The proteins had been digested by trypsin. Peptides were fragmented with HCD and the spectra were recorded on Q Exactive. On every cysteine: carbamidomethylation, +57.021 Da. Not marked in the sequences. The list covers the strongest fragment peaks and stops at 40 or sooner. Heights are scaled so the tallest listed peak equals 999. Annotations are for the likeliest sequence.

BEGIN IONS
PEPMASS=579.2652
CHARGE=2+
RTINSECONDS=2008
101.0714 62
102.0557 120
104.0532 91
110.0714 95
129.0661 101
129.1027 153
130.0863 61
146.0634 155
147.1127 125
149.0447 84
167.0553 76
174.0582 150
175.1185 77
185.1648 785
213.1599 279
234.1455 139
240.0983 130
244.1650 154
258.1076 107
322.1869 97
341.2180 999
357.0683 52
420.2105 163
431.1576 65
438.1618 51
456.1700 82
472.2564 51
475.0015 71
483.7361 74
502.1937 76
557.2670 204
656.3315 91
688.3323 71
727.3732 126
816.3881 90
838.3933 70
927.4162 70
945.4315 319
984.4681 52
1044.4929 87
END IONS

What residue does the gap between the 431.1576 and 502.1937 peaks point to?
The step is 71.0361; alanine (A) has residue mass 71.0371 and matches it.

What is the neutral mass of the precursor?
Multiplying (m/z − 1.00728) by 2 gives a neutral mass of 1156.516 Da.

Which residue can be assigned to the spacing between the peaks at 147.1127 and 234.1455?
Observed 87.0328, residue mass 87.0320, matched to serine (S).

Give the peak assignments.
{"147.1127": "y1", "234.1455": "y2", "420.2105": "y4", "557.2670": "y5", "656.3315": "y6", "727.3732": "y7", "984.4681": "y9", "174.0582": "b1", "431.1576": "b3", "502.1937": "b4", "129.1027": "y1-H2O", "130.0863": "y1-NH3", "838.3933": "y8-NH3", "483.7361": "y9-H2O²⁺", "146.0634": "a1", "101.0714": "immonium Q", "102.0557": "immonium E", "104.0532": "immonium M", "110.0714": "immonium H"}

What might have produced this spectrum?
[Acetyl]-MEQAVHGESK (99%)
Apparently also in the isolation window: IVEQDTMPPK (2+), giving b2 213.1599, y2 244.1650, y3 341.2180, y4 472.2564, y6 688.3323, y7 816.3881, y8 945.4315